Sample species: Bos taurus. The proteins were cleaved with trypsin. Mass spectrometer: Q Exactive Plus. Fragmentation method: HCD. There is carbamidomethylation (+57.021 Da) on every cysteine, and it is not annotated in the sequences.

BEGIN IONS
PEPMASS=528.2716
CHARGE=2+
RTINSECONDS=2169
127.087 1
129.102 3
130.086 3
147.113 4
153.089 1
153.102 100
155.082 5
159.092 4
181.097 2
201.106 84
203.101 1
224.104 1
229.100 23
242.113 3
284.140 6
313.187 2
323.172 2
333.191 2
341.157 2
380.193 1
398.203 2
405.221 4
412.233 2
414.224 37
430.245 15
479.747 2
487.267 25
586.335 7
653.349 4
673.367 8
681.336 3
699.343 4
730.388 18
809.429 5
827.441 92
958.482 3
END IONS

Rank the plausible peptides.
PMPGSVGPWK, probability 0.99

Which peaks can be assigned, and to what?
127.087 int. PG-CO; 129.102 y1-H2O; 130.086 y1-NH3; 147.113 y1; 155.082 int. PG; 159.092 W immonium; 201.106 a2; 224.104 int. PGS-H2O; 229.100 b2; 242.113 int. PGS; 284.140 int. PW; 333.191 y2; 398.203 int. PGSVG; 405.221 y8-H2O++; 412.233 y3-H2O; 414.224 y8++; 430.245 y3; 479.747 y9++; 487.267 y4; 586.335 y5; 673.367 y6; 730.388 y7; 809.429 y8-H2O; 827.441 y8; 958.482 y9

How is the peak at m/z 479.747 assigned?
The ion observed at m/z 479.747 is y9++. It represents the last 9 residues (MPGSVGPWK), charge 2+.

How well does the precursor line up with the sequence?
Theoretical m/z = 528.2708, thus error = +1.6 ppm.

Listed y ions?
y1, y2, y3, y4, y5, y6, y7, y8 and y9.